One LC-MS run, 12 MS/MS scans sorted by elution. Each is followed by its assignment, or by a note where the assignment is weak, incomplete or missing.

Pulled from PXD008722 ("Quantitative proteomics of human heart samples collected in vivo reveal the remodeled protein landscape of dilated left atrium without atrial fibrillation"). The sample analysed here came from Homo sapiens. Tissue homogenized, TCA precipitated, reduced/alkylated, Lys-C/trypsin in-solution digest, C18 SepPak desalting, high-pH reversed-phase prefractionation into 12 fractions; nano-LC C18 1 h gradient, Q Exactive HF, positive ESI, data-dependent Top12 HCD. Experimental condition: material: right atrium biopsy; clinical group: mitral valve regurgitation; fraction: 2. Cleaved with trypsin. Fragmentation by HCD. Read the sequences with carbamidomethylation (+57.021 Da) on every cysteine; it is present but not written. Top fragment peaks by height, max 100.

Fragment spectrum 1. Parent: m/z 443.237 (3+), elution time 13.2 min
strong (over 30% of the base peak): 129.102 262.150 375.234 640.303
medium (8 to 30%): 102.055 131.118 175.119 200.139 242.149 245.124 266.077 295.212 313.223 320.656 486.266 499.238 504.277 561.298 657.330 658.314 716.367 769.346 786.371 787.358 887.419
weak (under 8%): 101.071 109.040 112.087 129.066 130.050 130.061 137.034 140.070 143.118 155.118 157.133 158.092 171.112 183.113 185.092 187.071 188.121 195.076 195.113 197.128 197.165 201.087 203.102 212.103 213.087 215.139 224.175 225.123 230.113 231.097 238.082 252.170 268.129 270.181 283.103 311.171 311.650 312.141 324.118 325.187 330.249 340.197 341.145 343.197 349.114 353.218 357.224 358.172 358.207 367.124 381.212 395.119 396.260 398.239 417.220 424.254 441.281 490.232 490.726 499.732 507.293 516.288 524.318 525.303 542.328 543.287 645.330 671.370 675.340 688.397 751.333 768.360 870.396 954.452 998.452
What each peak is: 175.119 y1 +R; 262.150 y2 +S; 375.234 y3 +L; 188.121 y3^2; 504.277 y4 +E; 561.298 y5 +G; 675.340 y6 +N; 786.371 y7 +E(-h2o); 887.419 y8 +T; 200.139 b2 +AK; 313.223 b3 +L; 441.281 b4 +Q; 542.328 b5 +T; 158.092 y1-NH3; 245.124 y2-NH3; 357.224 y3-H2O; 358.207 y3-NH3; 486.266 y4-H2O; 543.287 y5-H2O; 657.330 y6-H2O; 658.314 y6-NH3; 768.360 y7-H2O; 769.346 y7-NH3; 870.396 y8-NH3; 998.452 y9-NH3; 499.238 y9-H2O^2; 499.732 y9-NH3^2; 183.113 b2-NH3; 295.212 b3-H2O; 424.254 b4-NH3; 524.318 b5-H2O; 525.303 b5-NH3; 185.092 internal-TE(-h2o)-CO; 187.071 internal-GE; 195.076 internal-TE(-h2o)-H2O; 212.103 internal-QT-H2O; 213.087 internal-TE(-h2o); 230.113 internal-QT; 242.149 internal-LQ; 283.103 internal-E(-h2o)NG; 325.187 internal-LQT-H2O; 341.145 internal-QTE(-h2o); 343.197 internal-LQT; 101.071 imm Q; 102.055 imm E; 112.087 imm R-NH3
Possible peptides:
1. AKLQTE(-h2o)NGELSR: 60%
2. AKLQTENGE(-h2o)LSR: 20%
Precursor neutral mass: 1326.689 Da

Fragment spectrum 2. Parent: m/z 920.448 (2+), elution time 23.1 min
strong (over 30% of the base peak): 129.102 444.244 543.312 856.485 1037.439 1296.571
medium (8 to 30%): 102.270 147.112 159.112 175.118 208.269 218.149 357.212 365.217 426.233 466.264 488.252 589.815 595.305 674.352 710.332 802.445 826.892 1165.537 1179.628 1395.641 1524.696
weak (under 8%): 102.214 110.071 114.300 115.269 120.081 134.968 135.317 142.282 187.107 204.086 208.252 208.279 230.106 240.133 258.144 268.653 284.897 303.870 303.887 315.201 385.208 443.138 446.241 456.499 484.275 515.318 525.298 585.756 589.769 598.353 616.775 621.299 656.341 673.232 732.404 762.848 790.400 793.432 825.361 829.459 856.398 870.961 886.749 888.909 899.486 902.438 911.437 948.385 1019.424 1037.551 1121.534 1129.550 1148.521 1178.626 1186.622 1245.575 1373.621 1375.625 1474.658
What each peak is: 147.112 y1 +K; 218.149 y2 +A; 365.217 y3 +F; 466.264 y4 +T; 595.305 y5 +E; 710.332 y6 +D; 825.361 y7 +D; 1037.439 y9 +PD; 1165.537 y10 +K; 1296.571 y11 +M; 1395.641 y12 +V; 1524.696 y13 +E; 762.848 y13^2; 826.892 y14^2 +K; 187.107 b2 +SV; 315.201 b3 +K; 444.244 b4 +E; 543.312 b5 +V; 674.352 b6 +M; 802.445 b7 +K; 1129.550 b10 +PDD; 1373.621 b12 +DE; 1474.658 b13 +T; 129.102 y1-H2O; 1019.424 y9-H2O; 426.233 b4-H2O; 525.298 b5-H2O; 656.341 b6-H2O; 159.112 a2; 515.318 a5; 911.437 prec-NH3^2; 240.133 internal-KE-H2O; 258.144 internal-KE; 357.212 internal-VKE; 443.138 internal-PDDD; 488.252 internal-KEVM; 673.232 internal-PDDDET; 120.081 imm F
Possible peptides:
1. SVKEVMKPDDDETFAK with an M+1 precursor: 99%
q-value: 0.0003
Precursor neutral mass: 1838.881 Da (M+1 peak)

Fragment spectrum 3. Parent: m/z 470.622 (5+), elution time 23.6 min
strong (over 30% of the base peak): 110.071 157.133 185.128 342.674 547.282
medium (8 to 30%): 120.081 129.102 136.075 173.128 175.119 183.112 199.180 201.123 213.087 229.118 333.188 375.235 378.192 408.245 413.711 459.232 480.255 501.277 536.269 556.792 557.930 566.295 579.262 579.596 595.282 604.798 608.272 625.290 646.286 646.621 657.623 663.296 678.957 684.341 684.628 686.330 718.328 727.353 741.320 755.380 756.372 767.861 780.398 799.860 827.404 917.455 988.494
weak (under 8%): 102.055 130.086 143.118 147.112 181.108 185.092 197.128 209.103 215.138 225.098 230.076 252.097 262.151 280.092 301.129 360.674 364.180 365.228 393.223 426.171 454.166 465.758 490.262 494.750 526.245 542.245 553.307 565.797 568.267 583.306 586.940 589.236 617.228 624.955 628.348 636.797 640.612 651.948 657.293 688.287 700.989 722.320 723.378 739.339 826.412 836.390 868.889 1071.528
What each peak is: 175.119 y1 +R; 262.151 y2 +S; 333.188 y3 +A; 480.255 y4 +F; 595.282 y5 +D; 723.378 y6 +K; 780.398 y7 +G; 917.455 y8 +H; 459.232 y8^2; 988.494 y9 +A; 494.750 y9^2; 568.267 y10^2 +M(ox); 636.797 y11^2 +H; 718.328 y12^2 +Y; 799.860 y13^2 +Y; 579.262 y14^3 +H; 608.272 y15^3 +S; 646.621 y16^3 +N(deam); 684.628 y17^3 +N; 722.320 y18^3 +L; 185.128 b2 +AL; 1071.528 y10-CH4SO; 536.269 y10-CH4SO^2; 604.798 y11-CH4SO^2; 686.330 y12-CH4SO^2; 767.861 y13-CH4SO^2; 157.133 a2; 181.108 internal-AH-CO; 209.103 internal-AH; 225.098 internal-SH; 230.076 internal-NN(deam); 301.129 internal-HY; 454.166 internal-NN(deam)SH; 110.071 imm H; 120.081 imm F; 136.075 imm Y; 579.596 y14^3 13C
Possible peptides:
1. ALLNN(deam)SHYYHM(ox)AHGKDFASR: 45%
2. ALLN(deam)NSHYYHM(ox)AHGKDFASR: 45%
Precursor neutral mass: 2348.074 Da

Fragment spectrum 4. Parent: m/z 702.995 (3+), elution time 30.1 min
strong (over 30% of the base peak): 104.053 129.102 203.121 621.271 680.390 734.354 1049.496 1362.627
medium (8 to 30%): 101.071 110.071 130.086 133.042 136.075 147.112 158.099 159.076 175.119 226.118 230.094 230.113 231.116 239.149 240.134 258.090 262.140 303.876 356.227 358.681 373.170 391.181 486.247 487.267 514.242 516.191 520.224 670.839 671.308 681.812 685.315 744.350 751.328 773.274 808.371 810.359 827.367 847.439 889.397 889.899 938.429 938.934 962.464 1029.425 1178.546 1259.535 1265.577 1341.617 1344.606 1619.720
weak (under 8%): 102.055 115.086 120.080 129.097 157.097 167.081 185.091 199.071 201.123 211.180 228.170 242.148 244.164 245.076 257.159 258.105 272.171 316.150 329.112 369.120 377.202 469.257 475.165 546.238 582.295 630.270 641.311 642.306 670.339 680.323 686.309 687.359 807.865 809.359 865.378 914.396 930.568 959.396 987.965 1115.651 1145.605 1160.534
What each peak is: 147.112 y1 +K; 262.140 y2 +D; 391.181 y3 +E; 520.224 y4 +E; 621.271 y5 +T; 734.354 y6 +I; 847.439 y7 +I; 962.464 y8 +D; 1049.496 y9 +S; 1178.546 y10 +E; 1265.577 y11 +S; 1362.627 y12 +P; 681.812 y12^2; 1619.720 y14 +PC; 810.359 y14^2; 938.429 y16^2 +KQ; 987.965 y17^2 +V; 231.116 b2 +MV; 487.267 b4 +KQ; 744.350 b6 +PC; 1259.535 b11; 630.270 b11^2; 129.102 y1-H2O; 130.086 y1-NH3; 373.170 y3-H2O; 358.681 y6-H2O^2; 1160.534 y10-H2O; 1344.606 y12-H2O; 865.378 y15-H2O^2; 469.257 b4-H2O; 914.396 b16-NH3^2; 203.121 a2; 157.097 internal-PS-CO; 167.081 internal-PS-H2O; 185.091 internal-PS; 226.118 internal-QP; 228.170 internal-VK; 230.094 internal-PC-CO; 245.076 internal-ED; 257.159 internal-KQ; 258.090 internal-PC; 316.150 internal-SDI; 356.227 internal-VKQ; 475.165 internal-TEED; 514.242 internal-KQPC; 516.191 internal-PSESD; 101.071 imm Q; 102.055 imm E; 104.053 imm M; 133.042 imm C(cam); 938.934 y16^2 13C
Possible peptides:
1. MVKQPCPSESDIITEEDK with an M+1 precursor: 99%
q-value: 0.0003
Precursor neutral mass: 2105.963 Da (M+1 peak)

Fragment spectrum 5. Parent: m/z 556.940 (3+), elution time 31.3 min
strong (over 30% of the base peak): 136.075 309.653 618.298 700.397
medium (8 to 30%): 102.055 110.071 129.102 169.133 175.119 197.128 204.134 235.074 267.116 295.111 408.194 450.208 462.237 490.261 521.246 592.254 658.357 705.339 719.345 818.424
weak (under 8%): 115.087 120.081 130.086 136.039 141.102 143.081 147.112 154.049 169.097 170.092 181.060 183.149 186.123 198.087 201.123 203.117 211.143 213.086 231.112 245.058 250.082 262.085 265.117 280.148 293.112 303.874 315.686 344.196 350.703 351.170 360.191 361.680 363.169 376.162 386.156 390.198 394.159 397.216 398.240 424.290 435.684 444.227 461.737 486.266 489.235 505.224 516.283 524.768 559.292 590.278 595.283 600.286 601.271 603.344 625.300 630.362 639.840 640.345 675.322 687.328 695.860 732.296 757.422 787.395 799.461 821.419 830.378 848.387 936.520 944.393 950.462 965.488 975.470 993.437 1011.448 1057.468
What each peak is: 175.119 y1 +R; 450.208 y3 +GW(diox); 521.246 y4 +A; 618.298 y5 +P; 309.653 y5^2; 719.345 y6 +T; 848.387 y7 +E; 1011.448 y8 +Y; 235.074 b2 +SM(ox); 363.169 b3 +K; 462.237 b4 +V; 559.292 b5 +P; 280.148 b5^2; 658.357 b6 +V; 821.419 b7 +Y; 950.462 b8 +E; 376.162 y2-NH3; 601.271 y5-NH3; 351.170 y6-H2O^2; 830.378 y7-H2O; 993.437 y8-H2O; 595.283 y10-H2O^2; 398.240 b4-CH4SO; 444.227 b4-H2O; 640.345 b6-H2O; 757.422 b7-CH4SO; 630.362 a6; 141.102 internal-PA-CO; 169.097 internal-PA; 169.133 internal-VP-CO; 197.128 internal-VP; 265.117 internal-YE-CO; 293.112 internal-YE; 360.191 internal-PVY; 394.159 internal-YET; 424.290 internal-KVPV; 489.235 internal-PVYE; 590.278 internal-PVYET; 687.328 internal-PVYETP; 102.055 imm E; 136.075 imm Y
Possible peptides:
1. SM(ox)KVPVYETPAGW(diox)R: 90%
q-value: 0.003
Precursor neutral mass: 1667.798 Da

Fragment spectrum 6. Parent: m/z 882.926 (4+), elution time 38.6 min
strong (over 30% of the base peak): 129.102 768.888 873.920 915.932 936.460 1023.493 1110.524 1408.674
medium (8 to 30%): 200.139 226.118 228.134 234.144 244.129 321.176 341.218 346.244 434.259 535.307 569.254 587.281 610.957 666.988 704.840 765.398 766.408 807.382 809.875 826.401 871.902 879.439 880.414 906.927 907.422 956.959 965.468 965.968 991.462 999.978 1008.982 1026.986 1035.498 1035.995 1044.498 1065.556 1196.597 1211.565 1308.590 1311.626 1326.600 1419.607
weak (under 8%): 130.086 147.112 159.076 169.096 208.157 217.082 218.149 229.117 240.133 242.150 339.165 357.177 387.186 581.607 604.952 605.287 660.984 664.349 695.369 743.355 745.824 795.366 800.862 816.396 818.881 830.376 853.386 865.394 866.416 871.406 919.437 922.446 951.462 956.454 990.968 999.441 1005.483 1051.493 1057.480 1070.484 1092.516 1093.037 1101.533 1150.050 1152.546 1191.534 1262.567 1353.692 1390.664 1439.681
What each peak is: 147.112 y1 +K; 234.144 y2 +S; 321.176 y3 +S; 434.259 y4 +L; 535.307 y5 +T; 664.349 y6 +E; 765.398 y7 +T; 879.439 y8 +N; 936.460 y9 +G; 1023.493 y10 +S; 1110.524 y11 +S; 1211.565 y12 +T; 1326.600 y13 +D; 1439.681 y14 +L; 228.134 b2 +QV; 341.218 b3 +L; 880.414 b16^2; 587.281 b16^3; 915.932 b17^2 +A; 610.957 b17^3; 965.468 b18^2 +V; 1008.982 b19^2 +S; 1044.498 b20^2 +A; 129.102 y1-H2O; 130.086 y1-NH3; 919.437 y9-NH3; 1005.483 y10-H2O; 1092.516 y11-H2O; 1308.590 y13-H2O; 1311.626 b12-NH3; 743.355 b14-NH3^2; 807.382 b15-NH3^2; 871.406 b16-H2O^2; 871.902 b16-NH3^2; 906.927 b17-H2O^2; 907.422 b17-NH3^2; 956.454 b18-H2O^2; 956.959 b18-NH3^2; 999.978 b19-H2O^2; 1035.498 b20-H2O^2; 1035.995 b20-NH3^2; 1150.050 b22-NH3^2; 200.139 a2; 159.076 internal-SA; 217.082 internal-ES; 229.117 internal-LD; 387.186 internal-EAVS; 766.408 y7 13C; 965.968 b18^2 13C
Possible peptides:
1. QVLPHSAEESHLSSQEAVSALDTSSGNTETLSSK with an M+2 precursor: 99%
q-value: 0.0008
Precursor neutral mass: 3527.675 Da (M+2 peak)

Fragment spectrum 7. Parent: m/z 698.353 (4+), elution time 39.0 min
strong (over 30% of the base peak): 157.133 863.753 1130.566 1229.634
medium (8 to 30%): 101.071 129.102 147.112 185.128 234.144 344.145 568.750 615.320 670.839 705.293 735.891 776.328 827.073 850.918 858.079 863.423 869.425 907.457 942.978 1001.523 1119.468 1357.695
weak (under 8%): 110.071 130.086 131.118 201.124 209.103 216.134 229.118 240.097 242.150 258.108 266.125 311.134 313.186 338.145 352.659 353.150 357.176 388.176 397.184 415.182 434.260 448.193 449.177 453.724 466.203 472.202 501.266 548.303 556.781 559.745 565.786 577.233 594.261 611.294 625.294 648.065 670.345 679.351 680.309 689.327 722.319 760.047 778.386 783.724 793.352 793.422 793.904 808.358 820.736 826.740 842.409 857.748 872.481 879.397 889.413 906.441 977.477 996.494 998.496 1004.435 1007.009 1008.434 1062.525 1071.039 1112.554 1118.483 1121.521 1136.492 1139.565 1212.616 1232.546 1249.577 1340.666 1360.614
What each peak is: 147.112 y1 +K; 234.144 y2 +S; 434.260 y4 +SL; 548.303 y5 +N; 872.481 y8 +D(-h2o)KV; 1001.523 y9 +E; 501.266 y9^2; 1130.566 y10 +E; 565.786 y10^2; 1229.634 y11 +V; 615.320 y11^2; 1357.695 y12 +Q; 679.351 y12^2; 735.891 y13^2 +L; 850.918 y15^2 +DD; 907.457 y16^2 +L; 942.978 y17^2 +A; 1007.009 y18^2 +Q; 1071.039 y19^2 +Q; 1139.565 y20^2 +H; 760.047 y20^3; 783.724 y21^3 +A; 826.740 y22^3 +E; 869.425 y23^3 +Q; 185.128 b2 +AL; 313.186 b3 +Q; 778.386 b7; 906.441 b8 +Q; 453.724 b8^2; 977.477 b9 +A; 129.102 y1-H2O; 130.086 y1-NH3; 216.134 y2-H2O; 1112.554 y10-H2O; 556.781 y10-H2O^2; 1212.616 y11-NH3; 1340.666 y12-NH3; 670.345 y12-H2O^2; 670.839 y12-NH3^2; 842.409 y15-NH3^2; 998.496 y18-NH3^2; 1062.525 y19-NH3^2; 889.413 b8-NH3; 157.133 a2; 201.124 internal-SL; 209.103 internal-AH; 229.118 internal-LD; 240.097 internal-QE-H2O; 242.150 internal-LQ; 258.108 internal-QE; 266.125 internal-HQ; 338.145 internal-EAH; 344.145 internal-LDD; 357.176 internal-DLQ; 415.182 internal-ALDD; 466.203 internal-QEAH; 472.202 internal-DDLQ; 101.071 imm Q; 110.071 imm H; 827.073 y22^3 13C
Possible peptides:
1. ALQEAHQQALDDLQVEED(-h2o)KVNSLSK: 85%
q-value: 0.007
Precursor neutral mass: 2789.383 Da

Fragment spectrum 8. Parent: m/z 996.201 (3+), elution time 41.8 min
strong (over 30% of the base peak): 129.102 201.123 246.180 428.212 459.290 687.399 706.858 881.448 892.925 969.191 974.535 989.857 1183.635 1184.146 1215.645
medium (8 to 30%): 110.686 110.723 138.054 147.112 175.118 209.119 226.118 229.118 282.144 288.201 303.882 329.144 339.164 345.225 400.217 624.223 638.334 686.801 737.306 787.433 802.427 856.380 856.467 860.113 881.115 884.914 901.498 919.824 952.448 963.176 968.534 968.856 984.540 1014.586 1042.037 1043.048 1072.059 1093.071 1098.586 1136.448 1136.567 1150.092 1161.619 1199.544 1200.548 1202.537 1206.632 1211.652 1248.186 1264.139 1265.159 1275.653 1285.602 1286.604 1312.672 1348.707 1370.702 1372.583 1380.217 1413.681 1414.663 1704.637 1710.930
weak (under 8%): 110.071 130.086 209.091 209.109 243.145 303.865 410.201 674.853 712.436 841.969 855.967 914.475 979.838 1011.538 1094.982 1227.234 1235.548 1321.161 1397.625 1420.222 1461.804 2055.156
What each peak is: 147.112 y1 +K; 246.180 y2 +V; 459.290 y4 +NV; 687.399 y6 +LD; 802.427 y7 +D; 901.498 y8 +V; 1014.586 y9 +I; 1161.619 y10 +M(ox); 706.858 y12^2 +HN; 1042.037 y19^2; 1098.586 y20^2 +I; 1215.645 y22^2 +PH; 919.824 y26^3; 229.118 b2 +EV; 428.212 b5 +AGA; 1275.653 b13; 638.334 b13^2; 787.433 b16^2 +GKL; 1710.930 b17 +H; 855.967 b17^2; 1043.048 b20^2 +NM(ox)I; 1150.092 b22^2 +VD; 1206.632 b23^2 +L; 1264.139 b24^2 +D; 1321.161 b25^2 +N; 1370.702 b26^2 +V; 1420.222 b27^2 +V; 129.102 y1-H2O; 130.086 y1-NH3; 1211.652 y11-CH4SO; 1348.707 y12-CH4SO; 1461.804 y13-CH4SO; 1183.635 y22-CH4SO^2; 282.144 b3-H2O; 339.164 b4-H2O; 410.201 b5-H2O; 1312.672 b25-NH3^2; 201.123 a2; 400.217 a5; 974.535 prec-CH4SO^3; 989.857 prec-H2O^3; 329.144 internal-DNV; 110.071 imm H; 856.467 b17^2 13C; 1184.146 y22-CH4SO^2 13C
Possible peptides:
1. EVAGAKPHITAAEGKLHNM(ox)IVDLDNVVK with an M+1 precursor: 99%
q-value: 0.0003
Precursor neutral mass: 2985.581 Da (M+1 peak)

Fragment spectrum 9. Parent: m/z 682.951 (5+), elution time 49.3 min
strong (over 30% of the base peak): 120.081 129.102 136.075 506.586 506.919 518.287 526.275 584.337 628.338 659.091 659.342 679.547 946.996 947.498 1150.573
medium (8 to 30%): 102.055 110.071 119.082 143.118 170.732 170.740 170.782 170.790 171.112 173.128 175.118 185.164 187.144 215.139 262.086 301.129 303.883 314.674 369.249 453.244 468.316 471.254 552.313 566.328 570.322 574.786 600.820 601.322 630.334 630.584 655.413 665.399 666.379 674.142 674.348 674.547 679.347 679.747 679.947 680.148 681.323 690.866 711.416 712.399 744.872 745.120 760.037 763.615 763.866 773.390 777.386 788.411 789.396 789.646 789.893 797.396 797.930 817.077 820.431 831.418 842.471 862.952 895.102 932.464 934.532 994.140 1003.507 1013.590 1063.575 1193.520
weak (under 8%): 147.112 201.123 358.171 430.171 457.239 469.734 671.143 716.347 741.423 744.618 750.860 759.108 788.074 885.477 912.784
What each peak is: 175.118 y1 +R; 711.416 y5; 862.952 y13^2; 946.996 y15^2 +PA; 788.074 y19^3; 777.386 b7; 681.323 b12^2; 506.586 b13^3 +R; 679.347 b18^3; 120.081 b2-NH3^2; 630.334 b6-H2O; 750.860 b13-NH3^2; 102.055 imm E; 136.075 imm Y; 506.919 b13^3 13C; 788.411 y19^3 13C; 947.498 y15^2 13C
Possible peptides:
1. VRSFGTEDRPTDRPAPPREEIYEYIIFR with an M+1 precursor: 90%
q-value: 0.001
Precursor neutral mass: 3409.719 Da (M+1 peak)

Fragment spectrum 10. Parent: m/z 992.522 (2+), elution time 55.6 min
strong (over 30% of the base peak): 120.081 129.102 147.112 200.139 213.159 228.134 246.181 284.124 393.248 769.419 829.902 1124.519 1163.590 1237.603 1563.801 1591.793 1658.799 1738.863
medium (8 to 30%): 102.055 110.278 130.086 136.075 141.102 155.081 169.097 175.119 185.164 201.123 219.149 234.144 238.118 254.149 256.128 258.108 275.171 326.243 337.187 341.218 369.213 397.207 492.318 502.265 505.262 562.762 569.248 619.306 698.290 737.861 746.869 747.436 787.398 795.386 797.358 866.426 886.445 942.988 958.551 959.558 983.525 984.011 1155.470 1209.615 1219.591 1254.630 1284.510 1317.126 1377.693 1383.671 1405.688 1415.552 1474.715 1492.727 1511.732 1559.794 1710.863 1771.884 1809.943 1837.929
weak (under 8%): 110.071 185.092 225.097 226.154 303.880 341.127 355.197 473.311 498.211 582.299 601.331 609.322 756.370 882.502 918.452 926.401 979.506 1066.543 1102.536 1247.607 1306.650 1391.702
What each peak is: 147.112 y1 +K; 246.181 y2 +V; 393.248 y3 +F; 492.318 y4 +V; 747.436 y7 +PAS; 1254.630 y11; 1383.671 y12 +E; 1511.732 y13 +Q; 756.370 y13^2; 1658.799 y14 +F; 829.902 y14^2; 1771.884 y15 +I; 886.445 y15^2; 942.988 y16^2 +L; 213.159 b2 +VL; 326.243 b3 +I; 473.311 b4 +F; 1124.519 b9; 1237.603 b10 +I; 1405.688 b12 +PA; 1492.727 b13 +S; 1591.793 b14 +V; 1738.863 b15 +F; 1837.929 b16 +V; 129.102 y1-H2O; 130.086 y1-NH3; 619.306 y11-NH3^2; 1219.591 b10-H2O; 1474.715 b13-H2O; 185.164 a2; 1209.615 a10; 1377.693 a12; 1563.801 a14; 1710.863 a15; 1809.943 a16; 983.525 prec-H2O^2; 984.011 prec-NH3^2; 141.102 internal-PA-CO; 169.097 internal-PA; 238.118 internal-PAS-H2O; 256.128 internal-PAS; 258.108 internal-QE; 355.197 internal-PASV; 369.213 internal-IPAS; 502.265 internal-PASVF; 601.331 internal-PASVFV; 102.055 imm E; 120.081 imm F
Possible peptides:
1. VLIFQEENEIPASVFVK plus a sodium ion in place of a proton (+21.982 Da), site not determined: 90%
Precursor neutral mass: 1983.029 Da

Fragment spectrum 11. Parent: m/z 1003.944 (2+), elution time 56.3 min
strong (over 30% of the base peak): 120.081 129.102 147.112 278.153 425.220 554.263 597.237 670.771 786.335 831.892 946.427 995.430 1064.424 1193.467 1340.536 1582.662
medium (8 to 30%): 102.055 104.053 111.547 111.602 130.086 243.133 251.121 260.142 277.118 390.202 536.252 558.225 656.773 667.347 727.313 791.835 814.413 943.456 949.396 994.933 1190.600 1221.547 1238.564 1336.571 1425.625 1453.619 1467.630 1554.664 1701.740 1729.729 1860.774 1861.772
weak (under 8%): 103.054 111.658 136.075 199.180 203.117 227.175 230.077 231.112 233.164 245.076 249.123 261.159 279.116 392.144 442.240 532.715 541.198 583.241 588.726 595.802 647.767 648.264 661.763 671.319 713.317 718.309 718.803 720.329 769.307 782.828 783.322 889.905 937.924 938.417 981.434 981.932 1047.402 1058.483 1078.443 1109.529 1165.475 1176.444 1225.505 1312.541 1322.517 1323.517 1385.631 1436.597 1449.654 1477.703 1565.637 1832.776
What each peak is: 147.112 y1 +K; 278.153 y2 +M; 425.220 y3 +F; 554.263 y4 +E; 667.347 y5 +L; 814.413 y6 +F; 943.456 y7 +E; 1058.483 y8 +D; 1221.547 y9 +Y; 1336.571 y10 +D; 1449.654 y11 +I; 831.892 y13^2 +GR; 946.427 y15^2 +ND; 230.077 b2 +N(deam)N; 558.225 b5 +DGR; 786.335 b7 +ID; 949.396 b8 +Y; 1064.424 b9 +D; 532.715 b9^2; 1193.467 b10 +E; 597.237 b10^2; 1340.536 b11 +F; 670.771 b11^2; 1453.619 b12 +L; 727.313 b12^2; 1582.662 b13 +E; 791.835 b13^2; 1729.729 b14 +F; 1860.774 b15 +M; 129.102 y1-H2O; 130.086 y1-NH3; 260.142 y2-H2O; 536.252 y4-H2O; 541.198 b5-NH3; 769.307 b7-NH3; 1047.402 b9-NH3; 1176.444 b10-NH3; 588.726 b10-NH3^2; 1322.517 b11-H2O; 1323.517 b11-NH3; 661.763 b11-H2O^2; 1436.597 b12-NH3; 718.309 b12-H2O^2; 718.803 b12-NH3^2; 1565.637 b13-NH3; 782.828 b13-H2O^2; 783.322 b13-NH3^2; 1165.475 a10; 1312.541 a11; 1425.625 a12; 1554.664 a13; 1701.740 a14; 1832.776 a15; 994.933 prec-H2O^2; 995.430 prec-NH3^2; 233.164 internal-FL-CO; 243.133 internal-LE; 245.076 internal-DE; 249.123 internal-EF-CO; 251.121 internal-FM-CO; 261.159 internal-FL; 277.118 internal-EF; 279.116 internal-FM; 390.202 internal-EFL; 392.144 internal-DEF; 442.240 internal-DGRI; 102.055 imm E; 104.053 imm M; 120.081 imm F; 136.075 imm Y; 1861.772 b15 13C
Possible peptides:
1. N(deam)NDGRIDYDEFLEFMK: 90%
2. NN(deam)DGRIDYDEFLEFMK: 5%
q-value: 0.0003
Precursor neutral mass: 2005.873 Da

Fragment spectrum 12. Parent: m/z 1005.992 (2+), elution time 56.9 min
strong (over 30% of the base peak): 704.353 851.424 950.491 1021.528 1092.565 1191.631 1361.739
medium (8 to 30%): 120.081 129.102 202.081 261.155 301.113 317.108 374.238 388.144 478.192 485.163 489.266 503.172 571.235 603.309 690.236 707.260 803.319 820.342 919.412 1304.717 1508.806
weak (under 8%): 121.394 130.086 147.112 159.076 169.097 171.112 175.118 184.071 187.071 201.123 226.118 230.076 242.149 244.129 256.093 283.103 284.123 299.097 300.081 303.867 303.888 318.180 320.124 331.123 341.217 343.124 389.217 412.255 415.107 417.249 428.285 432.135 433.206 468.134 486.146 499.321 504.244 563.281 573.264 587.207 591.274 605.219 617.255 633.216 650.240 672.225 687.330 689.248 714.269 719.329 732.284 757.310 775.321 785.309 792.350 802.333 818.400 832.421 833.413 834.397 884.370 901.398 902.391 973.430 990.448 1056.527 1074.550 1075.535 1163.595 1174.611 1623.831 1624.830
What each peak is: 147.112 y1 +K; 261.155 y2 +N; 374.238 y3 +I; 489.266 y4 +D; 603.309 y5 +N; 704.353 y6 +T; 851.424 y7 +F; 950.491 y8 +V; 1021.528 y9 +A; 1092.565 y10 +A; 1191.631 y11 +V; 1304.717 y12 +L; 1361.739 y13 +G; 1508.806 y14 +F; 1623.831 y15 +D; 187.071 b2 +AN(deam); 301.113 b3 +N; 388.144 b4 +S; 503.172 b5 +D; 650.240 b6 +F; 707.260 b7 +G; 820.342 b8 +L; 919.412 b9 +V; 990.448 b10 +A; 129.102 y1-H2O; 130.086 y1-NH3; 244.129 y2-NH3; 687.330 y6-NH3; 833.413 y7-H2O; 834.397 y7-NH3; 1074.550 y10-H2O; 1075.535 y10-NH3; 1174.611 y11-NH3; 283.103 b3-H2O; 485.163 b5-H2O; 486.146 b5-NH3; 633.216 b6-NH3; 689.248 b7-H2O; 690.236 b7-NH3; 802.333 b8-H2O; 803.319 b8-NH3; 901.398 b9-H2O; 902.391 b9-NH3; 973.430 b10-NH3; 159.076 a2; 792.350 a8; 171.112 internal-GL; 184.071 internal-NS-H2O; 202.081 internal-NS; 230.076 internal-N(deam)N; 242.149 internal-VAA; 299.097 internal-N(deam)NS-H2O; 317.108 internal-N(deam)NS; 318.180 internal-FGL; 320.124 internal-DFG; 331.123 internal-TND; 341.217 internal-GLVA; 389.217 internal-AAVF; 417.249 internal-FGLV; 432.135 internal-N(deam)NSD; 433.206 internal-DFGL; 478.192 internal-FTND; 120.081 imm F
Possible peptides:
1. AN(deam)NSDFGLVAAVFTNDINK: 95%
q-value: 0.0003
Precursor neutral mass: 2009.969 Da